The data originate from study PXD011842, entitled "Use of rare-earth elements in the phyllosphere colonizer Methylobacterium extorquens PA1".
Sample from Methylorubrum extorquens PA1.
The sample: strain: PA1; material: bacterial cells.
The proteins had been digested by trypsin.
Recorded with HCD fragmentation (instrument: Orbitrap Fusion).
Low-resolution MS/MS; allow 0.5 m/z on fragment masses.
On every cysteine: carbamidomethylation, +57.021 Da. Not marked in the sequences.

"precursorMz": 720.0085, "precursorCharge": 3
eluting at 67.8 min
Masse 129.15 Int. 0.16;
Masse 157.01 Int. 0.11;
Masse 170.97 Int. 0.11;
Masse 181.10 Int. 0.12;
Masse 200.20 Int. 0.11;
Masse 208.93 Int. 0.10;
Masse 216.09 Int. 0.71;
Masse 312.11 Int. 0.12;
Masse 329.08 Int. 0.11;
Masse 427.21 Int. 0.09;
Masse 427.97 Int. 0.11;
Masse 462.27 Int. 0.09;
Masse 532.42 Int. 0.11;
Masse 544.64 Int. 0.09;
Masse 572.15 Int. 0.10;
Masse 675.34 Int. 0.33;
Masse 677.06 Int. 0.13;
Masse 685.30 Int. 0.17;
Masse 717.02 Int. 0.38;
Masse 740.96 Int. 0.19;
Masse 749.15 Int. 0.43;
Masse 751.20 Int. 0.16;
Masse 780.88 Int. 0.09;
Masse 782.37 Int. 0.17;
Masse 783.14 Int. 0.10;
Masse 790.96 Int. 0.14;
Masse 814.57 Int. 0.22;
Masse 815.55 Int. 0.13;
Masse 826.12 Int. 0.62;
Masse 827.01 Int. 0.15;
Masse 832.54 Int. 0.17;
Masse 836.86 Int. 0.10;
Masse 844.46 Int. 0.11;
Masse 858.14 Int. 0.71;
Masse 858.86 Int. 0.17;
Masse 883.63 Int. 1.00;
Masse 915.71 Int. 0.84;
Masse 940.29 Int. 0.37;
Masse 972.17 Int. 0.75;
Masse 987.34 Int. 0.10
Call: TNLDSMFTCTRPLIEGM[Oxidation]R (75%); or TNLDSM[Oxidation]FTCTRPLIEGMR (25%)
Same sequence; the site is what is uncertain.
Peak assignments for the first candidate:
915.71 → y15^2
972.17 → y16^2
858.14 → y14^2
216.09 → b2
826.12 → b14^2
749.15 → y12^2
675.34 → y11^2
814.57 → y13^2
312.11 → b3-17
329.08 → b3
157.01 → y1-18
987.34 → y8
544.64 → y9^2
427.21 → b4-17